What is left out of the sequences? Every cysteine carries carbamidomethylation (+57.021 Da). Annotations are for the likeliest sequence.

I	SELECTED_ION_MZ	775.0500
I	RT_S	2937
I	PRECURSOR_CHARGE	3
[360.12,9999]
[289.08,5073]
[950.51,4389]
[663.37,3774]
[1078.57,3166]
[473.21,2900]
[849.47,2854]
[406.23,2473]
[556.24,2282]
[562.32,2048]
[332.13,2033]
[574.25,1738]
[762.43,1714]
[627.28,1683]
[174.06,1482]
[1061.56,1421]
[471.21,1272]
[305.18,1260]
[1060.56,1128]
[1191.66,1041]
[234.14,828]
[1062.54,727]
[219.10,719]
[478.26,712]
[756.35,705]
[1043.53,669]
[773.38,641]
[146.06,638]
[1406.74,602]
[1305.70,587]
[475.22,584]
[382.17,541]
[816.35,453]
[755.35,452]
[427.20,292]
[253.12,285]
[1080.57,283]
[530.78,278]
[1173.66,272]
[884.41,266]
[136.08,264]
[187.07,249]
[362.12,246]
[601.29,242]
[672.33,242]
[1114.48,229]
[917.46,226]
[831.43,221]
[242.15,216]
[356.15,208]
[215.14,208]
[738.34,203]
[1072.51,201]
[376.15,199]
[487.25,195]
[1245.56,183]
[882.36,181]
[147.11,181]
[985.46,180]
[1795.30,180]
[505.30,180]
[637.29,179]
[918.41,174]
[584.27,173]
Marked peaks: a1 at 146.06, y1 at 147.11, b1 at 174.06, internal DA at 187.07, internal LT at 215.14, y2 at 234.14, internal IQ at 242.15, b2 at 289.08, y3 at 305.18, a3 at 332.13, b3 at 360.12, y4 at 406.23, b4 at 473.21, y5 at 505.30, y11-H2O 2+ at 530.78, b5-H2O at 556.24, y6 at 562.32, b5 at 574.25, b6-H2O at 627.28, y7 at 663.37, y8 at 762.43, b8 at 816.35, y17-NH3 2+ at 831.43, y9 at 849.47, y19-NH3 2+ at 917.46, y10 at 950.51, y11-H2O at 1060.56, y11-NH3 at 1061.56, y11 at 1078.57, b11-H2O at 1114.48, y12-H2O at 1173.66, y12 at 1191.66, y13 at 1305.70, y14 at 1406.74
Best match: (+42.01)-MDALTANGTTNIQTSVTGVTASK (0.99)
PTMs: acetylation on the N-terminus; Explained intensity: 84%; Observed mass: 2322.128 Da; Stretches of unproven order: A6-G8

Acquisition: The material is from Homo sapiens. Fragmentation was carried out by HCD.